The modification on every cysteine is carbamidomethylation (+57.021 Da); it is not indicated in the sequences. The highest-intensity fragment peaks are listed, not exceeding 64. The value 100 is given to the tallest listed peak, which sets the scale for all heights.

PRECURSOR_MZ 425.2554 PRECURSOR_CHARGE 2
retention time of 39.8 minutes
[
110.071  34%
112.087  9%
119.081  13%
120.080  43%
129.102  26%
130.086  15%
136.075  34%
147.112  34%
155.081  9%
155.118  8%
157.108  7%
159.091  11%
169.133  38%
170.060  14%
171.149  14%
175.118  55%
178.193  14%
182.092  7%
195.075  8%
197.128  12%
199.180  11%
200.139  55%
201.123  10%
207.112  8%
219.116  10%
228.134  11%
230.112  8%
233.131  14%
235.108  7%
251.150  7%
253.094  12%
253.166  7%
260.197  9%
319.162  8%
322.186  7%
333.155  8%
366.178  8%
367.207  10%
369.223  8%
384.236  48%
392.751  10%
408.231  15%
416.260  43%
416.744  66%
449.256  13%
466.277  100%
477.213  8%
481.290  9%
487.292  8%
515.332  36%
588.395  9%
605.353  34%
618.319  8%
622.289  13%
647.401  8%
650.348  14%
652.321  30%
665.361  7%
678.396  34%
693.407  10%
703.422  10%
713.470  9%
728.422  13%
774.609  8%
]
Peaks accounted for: 175.118 is y1 +R | 369.223 is y3 +PP | 466.277 is y4 +P | 228.134 is b2 +NI | 384.236 is b3 +R | 481.290 is b4 +P | 157.108 is y1-H2O | 449.256 is y4-NH3 | 605.353 is y5-NH3 | 367.207 is b3-NH3 | 200.139 is a2 | 416.744 is parent-NH3^2+ | 112.087 is immonium R-NH3
Likeliest peptide: NIRPPPR, 0.80

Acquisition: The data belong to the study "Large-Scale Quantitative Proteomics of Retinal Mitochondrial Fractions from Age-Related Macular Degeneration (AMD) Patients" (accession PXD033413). The origin of the sample is Homo sapiens. Sample details: material: retinal pigment epithelium, organelle-enriched fraction; clinical group: no AMD (Minnesota Grading System stage 1). Proteolytic enzyme: trypsin. Instrument used: Orbitrap Fusion Lumos.